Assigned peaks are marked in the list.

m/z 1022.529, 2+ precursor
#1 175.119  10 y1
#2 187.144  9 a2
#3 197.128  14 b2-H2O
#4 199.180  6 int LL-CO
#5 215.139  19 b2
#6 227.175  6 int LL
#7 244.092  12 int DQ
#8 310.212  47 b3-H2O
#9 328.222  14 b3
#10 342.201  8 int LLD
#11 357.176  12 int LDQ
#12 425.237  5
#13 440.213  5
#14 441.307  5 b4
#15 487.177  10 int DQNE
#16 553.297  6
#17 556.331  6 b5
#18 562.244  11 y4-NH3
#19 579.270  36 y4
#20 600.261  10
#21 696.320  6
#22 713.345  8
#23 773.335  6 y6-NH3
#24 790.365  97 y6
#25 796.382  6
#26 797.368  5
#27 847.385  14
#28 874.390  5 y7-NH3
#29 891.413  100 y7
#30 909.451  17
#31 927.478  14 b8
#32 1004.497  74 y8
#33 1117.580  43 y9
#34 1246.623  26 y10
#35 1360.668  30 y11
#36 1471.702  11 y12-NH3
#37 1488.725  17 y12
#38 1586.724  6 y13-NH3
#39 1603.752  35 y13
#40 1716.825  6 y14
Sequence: LTLLDQNEIITPNPC(+57.02)FR
Confidence: 99%
Chemical formula: C90H146N24O28S
Theoretical neutral mass: 2043.0459 Da
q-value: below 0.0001
Taxon: Ruegeria pomeroyi
Stretches of unproven order: L1-T2, P12-N13, P14-F16

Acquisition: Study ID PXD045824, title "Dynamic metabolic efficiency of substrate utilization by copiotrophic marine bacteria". Species in the dataset: Alteromonas macleodii and Ruegeria pomeroyi DSS-3. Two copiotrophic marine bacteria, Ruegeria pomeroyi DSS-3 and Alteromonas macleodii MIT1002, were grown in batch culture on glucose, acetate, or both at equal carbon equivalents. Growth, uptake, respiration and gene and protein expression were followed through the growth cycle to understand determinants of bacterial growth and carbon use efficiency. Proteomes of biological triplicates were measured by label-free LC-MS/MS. The sample: strain: DSS-3; material: cells; medium: acetate. The peptides come from proteins digested with trypsin. Spectrometer: Orbitrap Fusion.